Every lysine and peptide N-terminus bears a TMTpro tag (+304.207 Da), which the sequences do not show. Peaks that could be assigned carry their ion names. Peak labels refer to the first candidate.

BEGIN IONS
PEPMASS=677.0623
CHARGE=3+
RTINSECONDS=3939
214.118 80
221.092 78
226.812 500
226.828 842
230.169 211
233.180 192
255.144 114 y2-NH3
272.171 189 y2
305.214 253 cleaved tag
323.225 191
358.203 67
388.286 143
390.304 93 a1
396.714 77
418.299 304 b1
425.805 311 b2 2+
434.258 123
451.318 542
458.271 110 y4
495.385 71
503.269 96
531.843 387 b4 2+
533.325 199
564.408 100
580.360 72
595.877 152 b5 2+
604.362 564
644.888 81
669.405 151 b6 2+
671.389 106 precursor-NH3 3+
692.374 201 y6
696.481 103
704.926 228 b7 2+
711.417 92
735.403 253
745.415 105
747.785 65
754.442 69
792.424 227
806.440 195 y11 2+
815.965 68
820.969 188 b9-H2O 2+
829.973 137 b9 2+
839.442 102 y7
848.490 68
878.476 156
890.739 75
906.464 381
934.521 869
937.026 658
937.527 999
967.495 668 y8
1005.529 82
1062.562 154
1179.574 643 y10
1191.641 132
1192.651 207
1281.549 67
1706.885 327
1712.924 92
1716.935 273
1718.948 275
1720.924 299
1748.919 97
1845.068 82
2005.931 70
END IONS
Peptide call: LKPDQFAYSVPR
Est. probability: 0.99
Other contenders: none
PTMs: only the fixed ones; Calculated monoisotopic mass: 2028.1653 Da; Bonds covered: 9 of 11; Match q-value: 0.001; Protein: Capsular polysaccharide synthesis enzyme Cap5F (capF, Q6MME1); Protein positions: 240-251; Protein's organism: Bdellovibrio bacteriovorus; Specificity: one end was not made by the enzyme; Order taken from the database: P3-D4, P11-R12

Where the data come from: The digesting enzyme was trypsin. Mass spectrometer: Orbitrap Fusion Lumos.